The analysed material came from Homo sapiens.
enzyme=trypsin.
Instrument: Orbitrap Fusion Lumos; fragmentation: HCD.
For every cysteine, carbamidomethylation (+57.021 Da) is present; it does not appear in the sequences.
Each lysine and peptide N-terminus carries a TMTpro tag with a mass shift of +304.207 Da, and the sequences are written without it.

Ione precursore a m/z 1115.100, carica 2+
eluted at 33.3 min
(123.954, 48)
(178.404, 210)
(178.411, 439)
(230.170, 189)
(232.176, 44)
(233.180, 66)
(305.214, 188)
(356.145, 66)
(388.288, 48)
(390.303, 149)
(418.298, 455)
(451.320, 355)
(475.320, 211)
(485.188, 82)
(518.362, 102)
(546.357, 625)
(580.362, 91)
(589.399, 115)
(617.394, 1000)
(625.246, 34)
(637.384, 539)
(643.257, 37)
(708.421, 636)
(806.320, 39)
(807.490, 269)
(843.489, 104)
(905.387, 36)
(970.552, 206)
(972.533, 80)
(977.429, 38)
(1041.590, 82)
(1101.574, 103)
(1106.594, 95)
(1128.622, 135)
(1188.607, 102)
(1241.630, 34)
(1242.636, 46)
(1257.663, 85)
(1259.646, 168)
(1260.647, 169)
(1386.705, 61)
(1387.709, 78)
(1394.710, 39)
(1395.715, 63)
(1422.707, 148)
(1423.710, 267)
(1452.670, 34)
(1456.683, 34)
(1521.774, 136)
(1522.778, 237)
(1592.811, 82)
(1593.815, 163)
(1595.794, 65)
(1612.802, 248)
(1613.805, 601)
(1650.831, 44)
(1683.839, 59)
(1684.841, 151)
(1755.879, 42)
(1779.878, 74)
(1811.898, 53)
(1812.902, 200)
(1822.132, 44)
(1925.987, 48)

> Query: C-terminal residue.
K = lysine.

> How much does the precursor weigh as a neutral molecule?
2228.185 Da, the result of (m/z minus 1.00728) times 2.

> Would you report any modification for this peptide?
No modification to report.

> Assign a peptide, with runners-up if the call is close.
LGAAPEEESAYVAGEK
Certainty: very high, 99%

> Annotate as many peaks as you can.
305.21 -> cleaved tag, 356.15 -> internal PEE, 390.30 -> a1, 418.30 -> b1, 451.32 -> y1, 475.32 -> b2, 485.19 -> internal PEEE, 518.36 -> a3, 546.36 -> b3, 580.36 -> y2, 589.40 -> a4, 617.39 -> b4, 637.38 -> y3, 643.26 -> internal PEEESA, 708.42 -> y4, 807.49 -> y5, 843.49 -> b6, 970.55 -> y6, 972.53 -> b7, 1041.59 -> y7, 1101.57 -> b8, 1106.59 -> precursor-NH3²⁺, 1128.62 -> y8, 1188.61 -> b9, 1241.63 -> b10-H2O, 1242.64 -> b10-H2O M+1, 1257.66 -> y9, 1259.65 -> b10, 1260.65 -> b10 M+1, 1386.71 -> y10, 1387.71 -> y10 M+1, 1394.71 -> a11, 1395.72 -> a11 M+1, 1422.71 -> b11, 1521.77 -> b12, 1522.78 -> b12 M+1, 1592.81 -> b13, 1612.80 -> y12, 1683.84 -> y13, 1811.90 -> y15

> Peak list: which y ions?
y1, y2, y3, y4, y5, y6, y7, y8, y9, y10, y12, y13 and y15.

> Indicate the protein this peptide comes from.
NSFL1 cofactor p47 (NSFL1C, Q9UNZ2), residues 157 to 172.

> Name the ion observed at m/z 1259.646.
m/z 1259.646 is labelled b10, which refers to the first 10 residues (LGAAPEEESA), charge 1+.